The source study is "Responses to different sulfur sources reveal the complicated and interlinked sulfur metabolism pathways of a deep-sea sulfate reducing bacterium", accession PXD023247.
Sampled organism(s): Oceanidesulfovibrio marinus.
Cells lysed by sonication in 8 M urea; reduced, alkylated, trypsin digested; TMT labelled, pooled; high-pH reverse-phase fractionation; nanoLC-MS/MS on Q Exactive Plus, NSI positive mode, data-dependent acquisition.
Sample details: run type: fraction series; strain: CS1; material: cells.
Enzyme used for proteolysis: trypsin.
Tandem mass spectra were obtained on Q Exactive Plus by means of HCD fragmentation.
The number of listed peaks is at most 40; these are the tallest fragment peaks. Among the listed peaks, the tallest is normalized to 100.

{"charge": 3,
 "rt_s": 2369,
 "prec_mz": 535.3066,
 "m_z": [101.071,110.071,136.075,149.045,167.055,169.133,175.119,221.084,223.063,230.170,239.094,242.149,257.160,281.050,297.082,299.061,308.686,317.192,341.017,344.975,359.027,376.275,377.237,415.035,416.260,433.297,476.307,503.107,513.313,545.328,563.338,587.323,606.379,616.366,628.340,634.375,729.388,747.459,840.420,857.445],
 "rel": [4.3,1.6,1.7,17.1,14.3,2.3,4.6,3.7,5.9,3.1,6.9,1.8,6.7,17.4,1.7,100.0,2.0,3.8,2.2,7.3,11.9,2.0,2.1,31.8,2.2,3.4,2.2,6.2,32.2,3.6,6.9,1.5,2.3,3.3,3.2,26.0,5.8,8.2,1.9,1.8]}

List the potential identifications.
[+229.1629]-FVSALQTDPVAAR [99%]

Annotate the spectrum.
  513.31 y5
  634.38 b4
  747.46 b5
  563.34 b3
  257.16 y5(2+)
  729.39 y7
  175.12 y1
  101.07 Imm-Q
  317.19 y3
  545.33 b3-18
  616.37 b4-18
  628.34 y6
  230.17 cleaved tag
  606.38 a4
  416.26 y4
  476.31 b2
  377.24 b1
  840.42 y8-17
  242.15 VAA internal
  857.45 y8

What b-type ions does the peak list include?
b1, b2, b3, b4 and b5.

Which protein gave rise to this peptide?
ATP-binding protein (E8L03_10125, A0ABX6NF95), residues 91 to 103; the same sequence is also encoded elsewhere (other genes: 1).

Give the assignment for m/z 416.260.
Peak at m/z 416.260, assigned y4: the last 4 residues (VAAR), charge 1+.